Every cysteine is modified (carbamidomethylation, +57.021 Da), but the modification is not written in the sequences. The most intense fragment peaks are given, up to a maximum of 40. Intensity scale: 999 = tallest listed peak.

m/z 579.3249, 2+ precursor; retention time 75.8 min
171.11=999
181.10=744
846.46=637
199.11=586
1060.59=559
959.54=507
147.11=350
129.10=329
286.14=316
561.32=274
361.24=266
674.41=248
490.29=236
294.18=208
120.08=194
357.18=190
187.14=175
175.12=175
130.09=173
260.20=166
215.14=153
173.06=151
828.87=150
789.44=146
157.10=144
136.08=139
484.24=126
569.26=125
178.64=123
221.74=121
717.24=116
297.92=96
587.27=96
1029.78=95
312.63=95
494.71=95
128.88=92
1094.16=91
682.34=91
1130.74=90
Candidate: PTLGDLAETLK
Assignment confidence: almost certain
Calculated mass: 1156.6340 Da | Precursor mass error: +1.1 ppm | Matched intensity: 78% | Cleavages seen: 10 of 10 | Source protein: Pyrin and HIN domain-containing protein 1 (PYHIN1, Q6K0P9) | Observed mass: 1156.635 Da | Stretches of unproven order: none
Peak labels: 147.11: y(1) +K, 260.20: y(2) +L, 361.24: y(3) +T, 490.29: y(4) +E, 561.32: y(5) +A, 674.41: y(6) +L, 789.44: y(7) +D, 846.46: y(8) +G, 959.54: y(9) +L, 1060.59: y(10) +T, 199.11: b(2) +PT, 484.24: b(5) +LGD, 129.10: y(1)-H2O, 130.09: y(1)-NH3, 181.10: b(2)-H2O, 294.18: b(3)-H2O, 171.11: a(2), 173.06: GD internal, 187.14: TL-CO internal, 215.14: TL internal, 286.14: LGD internal, 357.18: GDLA internal

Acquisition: The sample originates from Homo sapiens. Experimental condition: clinical group: histologically normal; time: adult; material: CD4+ T cells; extract: basic reversed-phase peptide fractionation; method: basic reversed-phase fractionation, LTQ Orbitrap Elite; fraction: 22. Frag. method: HCD.